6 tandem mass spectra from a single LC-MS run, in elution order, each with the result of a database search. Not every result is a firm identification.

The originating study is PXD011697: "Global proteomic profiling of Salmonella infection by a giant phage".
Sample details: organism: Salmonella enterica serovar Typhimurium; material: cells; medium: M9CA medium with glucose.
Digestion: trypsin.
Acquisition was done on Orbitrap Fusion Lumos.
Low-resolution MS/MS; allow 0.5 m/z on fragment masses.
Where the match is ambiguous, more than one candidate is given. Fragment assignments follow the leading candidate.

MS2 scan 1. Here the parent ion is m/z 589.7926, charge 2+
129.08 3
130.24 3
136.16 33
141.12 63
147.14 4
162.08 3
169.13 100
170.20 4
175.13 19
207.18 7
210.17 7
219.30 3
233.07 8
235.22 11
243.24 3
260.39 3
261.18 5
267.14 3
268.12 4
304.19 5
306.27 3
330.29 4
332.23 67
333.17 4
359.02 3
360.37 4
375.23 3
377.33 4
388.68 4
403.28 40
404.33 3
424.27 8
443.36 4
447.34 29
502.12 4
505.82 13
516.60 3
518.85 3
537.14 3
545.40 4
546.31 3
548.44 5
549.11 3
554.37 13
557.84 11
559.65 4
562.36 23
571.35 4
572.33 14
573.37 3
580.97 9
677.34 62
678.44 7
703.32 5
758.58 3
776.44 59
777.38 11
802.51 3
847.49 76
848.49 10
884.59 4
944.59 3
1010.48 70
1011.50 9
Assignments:
175.13 y(1) +R
360.37 y(3) +GK
447.34 y(4) +S
562.36 y(5) +D
677.34 y(6) +D
776.44 y(7) +V
847.49 y(8) +A
424.27 y(8)++
1010.48 y(9) +Y
505.82 y(9)++
169.13 b(2) +(+26.02)-AA
332.23 b(3) +Y
403.28 b(4) +A
545.40 y(5)-NH3
141.12 a(2)
304.19 a(3)
375.23 a(4)
580.97 precursor-H2O++
136.16 immonium Y
404.33 b(4) isotope
678.44 y(6) isotope
777.38 y(7) isotope
848.49 y(8) isotope
1011.50 y(9) isotope
Assignment: (+26.02)-AAYAVDDSGKR [70%]

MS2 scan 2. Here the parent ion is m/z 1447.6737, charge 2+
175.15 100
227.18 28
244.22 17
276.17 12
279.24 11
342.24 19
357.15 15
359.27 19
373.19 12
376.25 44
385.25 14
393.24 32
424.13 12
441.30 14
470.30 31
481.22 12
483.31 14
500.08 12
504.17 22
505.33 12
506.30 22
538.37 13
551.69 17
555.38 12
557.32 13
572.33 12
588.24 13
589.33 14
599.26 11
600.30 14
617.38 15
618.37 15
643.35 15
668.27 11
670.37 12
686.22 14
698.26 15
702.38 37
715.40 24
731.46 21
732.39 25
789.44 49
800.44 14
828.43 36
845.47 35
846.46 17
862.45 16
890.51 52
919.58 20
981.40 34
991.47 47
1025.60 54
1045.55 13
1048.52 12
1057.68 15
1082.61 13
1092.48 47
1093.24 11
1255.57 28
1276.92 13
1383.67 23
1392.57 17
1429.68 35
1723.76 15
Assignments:
175.15 y(1) +R
393.24 y(2) +W(+31.99)
506.30 y(3) +I
732.39 y(5) +PE
789.44 y(6) +G
890.51 y(7) +T
991.47 y(8) +T
1092.48 y(9) +T
1255.57 y(10) +Y
1392.57 y(11) +H
1723.76 y(14) +PYA
862.45 y(14)++
919.58 y(15)++ +N
1025.60 y(17)++ +PD
1082.61 y(18)++ +N
227.18 b(2) +LL
342.24 b(3) +D
470.30 b(4) +Q
617.38 b(5) +F
731.46 b(6) +N
845.47 b(7) +N
715.40 y(5)-NH3
599.26 b(5)-H2O
600.30 b(5)-NH3
828.43 b(7)-NH3
589.33 a(5)
846.46 b(7) isotope
Assignment: LLDQFNNPDNPYAHYTTTGPEIW(+31.99)R [90%]

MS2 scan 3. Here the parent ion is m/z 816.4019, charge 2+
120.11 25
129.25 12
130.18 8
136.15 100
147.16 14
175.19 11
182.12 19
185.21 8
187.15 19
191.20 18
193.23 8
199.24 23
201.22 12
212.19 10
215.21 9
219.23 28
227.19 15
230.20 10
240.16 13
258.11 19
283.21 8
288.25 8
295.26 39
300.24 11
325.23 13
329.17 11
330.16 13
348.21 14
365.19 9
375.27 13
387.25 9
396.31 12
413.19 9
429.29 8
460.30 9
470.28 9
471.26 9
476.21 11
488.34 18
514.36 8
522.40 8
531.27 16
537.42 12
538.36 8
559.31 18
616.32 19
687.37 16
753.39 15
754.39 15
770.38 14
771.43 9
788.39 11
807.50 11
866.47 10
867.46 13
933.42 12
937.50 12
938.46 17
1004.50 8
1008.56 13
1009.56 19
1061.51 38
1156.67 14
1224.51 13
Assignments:
147.16 y(1) +K
538.36 y(4) +N(+0.98)YL
754.39 y(6) +TD
867.46 y(7) +L
938.46 y(8) +A
1009.56 y(9) +A
1156.67 y(10) +F
219.23 b(2) +FA
348.21 b(3) +E
476.21 b(4) +Q
201.22 b(2)-H2O
330.16 b(3)-H2O
191.20 a(2)
807.50 precursor-H2O++
136.15 immonium Y
Assignment: FAEQFAALTDN(+0.98)YLK [90%]

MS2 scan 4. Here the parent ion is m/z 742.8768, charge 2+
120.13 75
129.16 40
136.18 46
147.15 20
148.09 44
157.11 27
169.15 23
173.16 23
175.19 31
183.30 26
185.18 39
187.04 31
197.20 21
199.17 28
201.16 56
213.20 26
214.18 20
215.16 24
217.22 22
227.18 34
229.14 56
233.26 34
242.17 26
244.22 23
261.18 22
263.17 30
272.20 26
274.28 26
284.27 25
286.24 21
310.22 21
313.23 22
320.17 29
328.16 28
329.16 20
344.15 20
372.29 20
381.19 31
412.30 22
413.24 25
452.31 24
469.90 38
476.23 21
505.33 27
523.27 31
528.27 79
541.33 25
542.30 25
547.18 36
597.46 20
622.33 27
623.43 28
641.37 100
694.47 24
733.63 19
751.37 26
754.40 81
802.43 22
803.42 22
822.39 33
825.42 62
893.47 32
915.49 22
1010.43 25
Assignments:
148.09 y(1) +E
263.17 y(2) +D
320.17 y(3) +G
476.23 y(5) +GV
547.18 y(6) +A
227.18 b(2) +(+26.02)-EA
328.16 b(3) +T
528.27 b(5) +AE
641.37 b(6) +L
754.40 b(7) +L
825.42 b(8) +A
310.22 b(3)-H2O
381.19 b(4)-H2O
623.43 b(6)-H2O
199.17 a(2)
Assignment: (+26.02)-EATAELLAIAGVGDE [80%]

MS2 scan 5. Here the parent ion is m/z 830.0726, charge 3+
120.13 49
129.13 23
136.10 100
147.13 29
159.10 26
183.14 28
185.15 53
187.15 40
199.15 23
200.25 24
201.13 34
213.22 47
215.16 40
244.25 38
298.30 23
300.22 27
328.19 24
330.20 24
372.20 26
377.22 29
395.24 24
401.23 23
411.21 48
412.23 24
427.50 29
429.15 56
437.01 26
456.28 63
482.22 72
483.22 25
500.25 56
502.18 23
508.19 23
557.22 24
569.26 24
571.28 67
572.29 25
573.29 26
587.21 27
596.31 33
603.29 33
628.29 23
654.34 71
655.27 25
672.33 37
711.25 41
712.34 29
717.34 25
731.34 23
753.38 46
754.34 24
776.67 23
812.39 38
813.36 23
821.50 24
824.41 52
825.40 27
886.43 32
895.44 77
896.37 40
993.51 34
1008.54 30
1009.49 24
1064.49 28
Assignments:
147.13 y(1) +K
395.24 y(3) +TF
482.22 y(4) +S
596.31 y(5) +N
711.25 y(6) +D
824.41 y(7) +L
895.44 y(8) +A
1008.54 y(9) +I
213.22 b(2) +(+26.02)-VS
328.19 b(3) +D
429.15 b(4) +T
500.25 b(5) +A
571.28 b(6) +A
672.33 b(7) +T
129.13 y(1)-H2O
377.22 y(3)-H2O
411.21 b(4)-H2O
753.38 b(8)-H2O
573.29 b(12)-H2O++
185.15 a(2)
300.22 a(3)
401.23 a(4)
1064.49 a(11)
654.34 b(7)-H2O or y(12)-H2O++
120.13 immonium F
136.10 immonium Y
483.22 y(4) isotope
572.29 b(6) isotope
754.34 b(8)-H2O isotope
825.40 y(7) isotope
896.37 y(8) isotope
Assignment: (+26.02)-VSDTAATVTGYADTTIALDNSTFK [90%]

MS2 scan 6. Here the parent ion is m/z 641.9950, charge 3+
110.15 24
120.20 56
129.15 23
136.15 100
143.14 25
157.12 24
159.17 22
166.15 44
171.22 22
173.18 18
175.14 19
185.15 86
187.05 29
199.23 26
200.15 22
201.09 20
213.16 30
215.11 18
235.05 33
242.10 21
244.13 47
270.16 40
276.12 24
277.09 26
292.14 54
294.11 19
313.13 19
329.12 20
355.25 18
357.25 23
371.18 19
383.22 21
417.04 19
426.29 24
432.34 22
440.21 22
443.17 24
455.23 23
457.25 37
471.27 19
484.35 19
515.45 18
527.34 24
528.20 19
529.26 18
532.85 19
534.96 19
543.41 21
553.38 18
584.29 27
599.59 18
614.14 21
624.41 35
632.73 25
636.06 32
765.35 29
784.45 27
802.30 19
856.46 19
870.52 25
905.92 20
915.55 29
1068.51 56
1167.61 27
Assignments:
166.15 y(1) +F
294.11 y(2) +Q
457.25 y(3) +Y
187.05 b(2) +DA
244.13 b(3) +G
357.25 b(4) +I
471.27 b(5) +N
802.30 b(8) +TDD
915.55 b(9) +I
543.41 b(11)++ +VA
276.12 y(2)-H2O
440.21 y(3)-NH3
159.17 a(2)
636.06 precursor-H2O+++
120.20 immonium F
136.15 immonium Y
Assignment: DAGINTDDIVALGLVYQF [90%]